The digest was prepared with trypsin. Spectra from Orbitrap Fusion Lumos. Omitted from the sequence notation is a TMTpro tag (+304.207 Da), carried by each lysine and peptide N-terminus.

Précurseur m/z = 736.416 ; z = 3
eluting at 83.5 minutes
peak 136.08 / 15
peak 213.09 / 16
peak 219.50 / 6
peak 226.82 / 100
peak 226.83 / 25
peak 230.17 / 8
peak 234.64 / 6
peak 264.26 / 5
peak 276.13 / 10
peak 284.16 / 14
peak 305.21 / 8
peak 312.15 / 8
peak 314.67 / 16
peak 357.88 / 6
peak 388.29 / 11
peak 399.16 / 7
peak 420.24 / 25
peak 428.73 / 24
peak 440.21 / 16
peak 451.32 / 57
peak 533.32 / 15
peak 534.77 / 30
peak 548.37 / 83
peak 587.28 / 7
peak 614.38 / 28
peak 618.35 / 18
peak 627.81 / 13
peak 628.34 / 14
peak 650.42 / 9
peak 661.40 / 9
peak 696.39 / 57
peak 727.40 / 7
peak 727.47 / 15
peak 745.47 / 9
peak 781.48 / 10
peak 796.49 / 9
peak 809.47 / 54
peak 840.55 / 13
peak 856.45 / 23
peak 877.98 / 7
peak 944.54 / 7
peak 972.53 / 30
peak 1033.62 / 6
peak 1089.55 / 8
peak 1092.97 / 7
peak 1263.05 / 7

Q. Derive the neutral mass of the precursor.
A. 2206.226 Da, from (m/z − 1.00728) × 3.

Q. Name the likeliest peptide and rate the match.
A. DAHVEPDWILIYK [0.99]

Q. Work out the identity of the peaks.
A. 136.08 -> imm Y, 305.21 -> intact tag, 314.67 -> b3++, 399.16 -> internal-PDW, 420.24 -> b1+, 428.73 -> b5++, 451.32 -> y1+, 534.77 -> b7++, 614.38 -> y2+, 627.81 -> b8++, 628.34 -> b3+, 727.47 -> y3+, 840.55 -> y4+, 856.45 -> b5+